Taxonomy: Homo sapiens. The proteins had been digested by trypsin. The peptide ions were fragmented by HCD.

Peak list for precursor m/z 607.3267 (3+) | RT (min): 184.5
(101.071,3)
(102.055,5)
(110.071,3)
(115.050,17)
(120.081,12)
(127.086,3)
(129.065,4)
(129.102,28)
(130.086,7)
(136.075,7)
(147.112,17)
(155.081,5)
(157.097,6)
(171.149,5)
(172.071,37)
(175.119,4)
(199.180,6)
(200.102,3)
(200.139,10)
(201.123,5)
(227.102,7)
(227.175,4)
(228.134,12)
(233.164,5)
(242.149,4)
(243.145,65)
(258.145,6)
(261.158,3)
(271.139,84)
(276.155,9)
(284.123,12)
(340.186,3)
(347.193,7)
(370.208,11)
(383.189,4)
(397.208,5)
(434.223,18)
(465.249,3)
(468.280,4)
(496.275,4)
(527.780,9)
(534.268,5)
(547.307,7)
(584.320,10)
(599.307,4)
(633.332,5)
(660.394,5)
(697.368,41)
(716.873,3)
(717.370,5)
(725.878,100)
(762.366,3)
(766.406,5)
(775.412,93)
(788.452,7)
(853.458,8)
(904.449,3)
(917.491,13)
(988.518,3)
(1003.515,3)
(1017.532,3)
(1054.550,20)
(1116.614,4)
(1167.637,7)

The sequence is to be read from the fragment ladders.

The precursor ion at m/z 607.3267 carries charge 3+, so its neutral mass is 1818.958 Da.

The y ions, taken from the C-terminus, build up from water plus a proton (19.018):
y1 147.112: +128.094 = K
y2 276.155: +129.043 = E
y3 347.193: +71.038 = A
y4 434.223: +87.030 = S
y5 547.307: +113.084 = L/I
y6 660.394: +113.087 = L/I
y7 788.452: +128.058 = Q
y8 917.491: +129.039 = E
y9 1054.550: +137.059 = H
y10 1167.637: +113.087 = L/I
Gap from the last y ion to MH+: 652.33 = a stretch of undetermined residues

Start at 1.007 (a proton) and follow the b series from the N-terminus:
b? 115.050: +114.043 = possibly N, or G + G
b? 172.071: +57.021 = G
b? 271.139: +99.068 = V
b? 370.208: +99.069 = V
b? 766.406: +396.198 = a stretch of undetermined residues

Between the cleavages of b 370.208 and y 1167.637, by the precursor mass: 283.13 = tentatively P + W, order unknown

Putting the steps together: [114.043 Da]GVV[283.13 Da]LHEQLLSAEK. This is not a full sequence. Any L could be I.

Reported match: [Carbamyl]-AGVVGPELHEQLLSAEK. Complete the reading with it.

Gap 114.043 -> [Carbamyl]-A (114.043)
Gap 283.13 -> GPE (283.117)
The peptide's calculated mass is 1818.948 Da.

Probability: 90%
Peak annotations:
* 101.071 = imm(Q)
* 102.055 = imm(E)
* 110.071 = imm(H)
* 115.050 = b1
* 127.086 = int GP-CO
* 129.102 = y1-H2O
* 130.086 = y1-NH3
* 147.112 = y1
* 155.081 = int GP
* 157.097 = int GV
* 172.071 = b2
* 199.180 = int LL-CO
* 201.123 = int LS
* 227.102 = int PE
* 227.175 = int LL
* 242.149 = int QL
* 243.145 = a3
* 258.145 = y2-H2O
* 271.139 = b3
* 276.155 = y2
* 284.123 = int GPE
* 340.186 = int PEL
* 347.193 = y3
* 370.208 = b4
* 383.189 = int VGPE
* 397.208 = int GPEL
* 434.223 = y4
* 527.780 = y9²⁺
* 547.307 = y5
* 584.320 = y10²⁺
* 660.394 = y6
* 697.368 = y12²⁺
* 716.873 = y13-H2O²⁺
* 717.370 = y13-NH3²⁺
* 725.878 = y13²⁺
* 766.406 = b8
* 775.412 = y14²⁺
* 788.452 = y7
* 853.458 = y16²⁺
* 917.491 = y8
* 1054.550 = y9
* 1167.637 = y10